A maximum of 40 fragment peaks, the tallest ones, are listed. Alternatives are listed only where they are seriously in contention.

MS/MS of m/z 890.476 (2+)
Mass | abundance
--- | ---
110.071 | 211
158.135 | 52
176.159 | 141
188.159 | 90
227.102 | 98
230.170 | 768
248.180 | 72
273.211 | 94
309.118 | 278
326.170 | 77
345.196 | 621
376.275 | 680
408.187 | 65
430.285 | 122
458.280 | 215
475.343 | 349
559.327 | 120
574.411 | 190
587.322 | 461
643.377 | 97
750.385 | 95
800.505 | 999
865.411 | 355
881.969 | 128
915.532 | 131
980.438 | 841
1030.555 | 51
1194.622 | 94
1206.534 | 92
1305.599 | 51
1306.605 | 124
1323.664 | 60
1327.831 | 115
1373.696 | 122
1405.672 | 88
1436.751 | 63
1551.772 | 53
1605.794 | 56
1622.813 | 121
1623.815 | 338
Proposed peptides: {"(+229.16)-DLEYDDPEVVK(+229.16)": 0.99}
Modifications: a TMT 6/10/11-plex tag on the N-terminus and a TMT 6/10/11-plex tag on K11 | Calculated monoisotopic mass: 1778.9344 Da | Intensity explained: 72% | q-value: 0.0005 | From protein: Calx-beta domain-containing protein (NEMVEDRAFT_v1g239709, A7RP49) | Location: 395-405 | Species: Nematostella vectensis | Neutral mass: 1778.937 Da
Explained peaks: 227.102 = internal PE; 230.170 = whole tag; 326.170 = internal PEV; 345.196 = b(1); 376.275 = y(1); 430.285 = a(2); 458.280 = b(2); 475.343 = y(2); 559.327 = a(3); 574.411 = y(3); 587.322 = b(3); 750.385 = b(4); 800.505 = y(5); 865.411 = b(5); 915.532 = y(6); 980.438 = b(6); 1030.555 = y(7); 1206.534 = b(8); 1305.599 = b(9)

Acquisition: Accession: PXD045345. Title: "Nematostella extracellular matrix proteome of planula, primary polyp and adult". The sample was sourced from Nematostella vectensis. Conditions of this sample: material: decellularized mesoglea (extracellular matrix). Enzymatic digestion was performed using trypsin. Acquisition instrument: Q Exactive.